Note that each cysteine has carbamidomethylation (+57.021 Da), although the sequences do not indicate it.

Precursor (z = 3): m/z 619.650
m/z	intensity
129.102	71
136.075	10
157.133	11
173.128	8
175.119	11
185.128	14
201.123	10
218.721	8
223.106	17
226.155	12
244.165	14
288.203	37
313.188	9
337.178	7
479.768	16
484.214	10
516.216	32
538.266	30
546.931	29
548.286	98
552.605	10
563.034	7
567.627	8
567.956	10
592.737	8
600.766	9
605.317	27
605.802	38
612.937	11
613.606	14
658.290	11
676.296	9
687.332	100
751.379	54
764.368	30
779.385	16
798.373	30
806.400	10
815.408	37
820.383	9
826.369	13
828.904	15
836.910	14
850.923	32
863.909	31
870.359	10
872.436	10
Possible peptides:
#1 [+43.0058]-LAQKYDHQREQELR	secure, 99%
Elemental formula: C78H125N27O26; Calculated mass: 1855.9289 Da; Bonds covered: 8 of 13; Protein match: Calponin-1 (CNN1, P51911); Residues: 22-35
Annotation: y10^2 at 687.33 | y8^2 at 548.29 | a1 at 129.10 | y11^2 at 751.38 | y9^2 at 605.80 | y12^2 at 815.41 | y2 at 288.20 | y13^2 at 850.92 | y1 at 175.12 | imm Y at 136.08 | y12-H2O^2 at 806.40

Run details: Material from Homo sapiens was analysed. Conditions of this sample: material: saphenous vein tissue; clinical group: normal saphenous vein; extract: 4 M guanidine hydrochloride extract. Proteins were digested with trypsin. Spectra were acquired by HCD fragmentation.